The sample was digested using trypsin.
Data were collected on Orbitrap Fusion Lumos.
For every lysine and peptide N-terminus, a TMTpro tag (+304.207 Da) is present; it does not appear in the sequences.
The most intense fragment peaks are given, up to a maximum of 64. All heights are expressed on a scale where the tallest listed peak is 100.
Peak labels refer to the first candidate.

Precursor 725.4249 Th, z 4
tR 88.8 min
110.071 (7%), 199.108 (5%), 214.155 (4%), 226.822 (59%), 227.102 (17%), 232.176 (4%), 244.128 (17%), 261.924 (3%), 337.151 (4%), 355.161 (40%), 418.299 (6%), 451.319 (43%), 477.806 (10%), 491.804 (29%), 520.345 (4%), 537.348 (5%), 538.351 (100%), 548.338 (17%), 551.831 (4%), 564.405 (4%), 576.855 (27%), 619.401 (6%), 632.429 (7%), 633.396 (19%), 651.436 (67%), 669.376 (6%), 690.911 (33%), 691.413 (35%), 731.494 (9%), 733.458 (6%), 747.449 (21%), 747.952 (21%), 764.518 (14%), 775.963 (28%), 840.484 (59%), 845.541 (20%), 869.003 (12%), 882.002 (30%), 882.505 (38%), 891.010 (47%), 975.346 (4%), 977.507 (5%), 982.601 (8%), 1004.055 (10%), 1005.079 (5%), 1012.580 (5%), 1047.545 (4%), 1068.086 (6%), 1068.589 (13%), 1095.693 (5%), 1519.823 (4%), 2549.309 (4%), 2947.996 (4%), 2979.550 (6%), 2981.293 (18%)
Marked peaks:
| m/z | ion |
|---|---|
| 451.319 | y1 |
| 538.351 | y2 |
| 651.436 | y3 |
| 764.518 | y4 |
| 418.299 | b1 |
| 632.429 | b3 |
| 731.494 | b4 |
| 845.541 | b5 |
| 982.601 | b6 |
| 491.804 | b6(2+) |
| 1095.693 | b7 |
| 576.855 | b8(2+) |
| 633.396 | b9(2+) |
| 690.911 | b10(2+) |
| 747.449 | b11(2+) |
| 775.963 | b12(2+) |
| 840.484 | b13(2+) |
| 891.010 | b14(2+) |
| 1004.055 | b16(2+) |
| 1068.086 | b17(2+) |
| 520.345 | y2-H2O |
| 882.002 | b14-H2O(2+) |
| 199.108 | int(TP) |
| 227.102 | int(PE) |
| 337.151 | int(PEQ-H2O) |
| 355.161 | int(PEQ) |
| 110.071 | Imm-H |
| 691.413 | b10(2+)+i |
| 747.952 | b11(2+)+i |
| 882.505 | b14-H2O(2+)+i |
| 1068.589 | b17(2+)+i |
Proposed peptide: LTLVNHLGIDLGETPEQILSK (99%)
Calculated monoisotopic mass: 2897.6723 Da
Precursor error: -0.6 ppm
Intensity explained: 78%
Backbone bonds with an ion: 18 of 20
Measured neutral mass: 2897.670 Da
Order taken from the database: T2-L3, P15-E16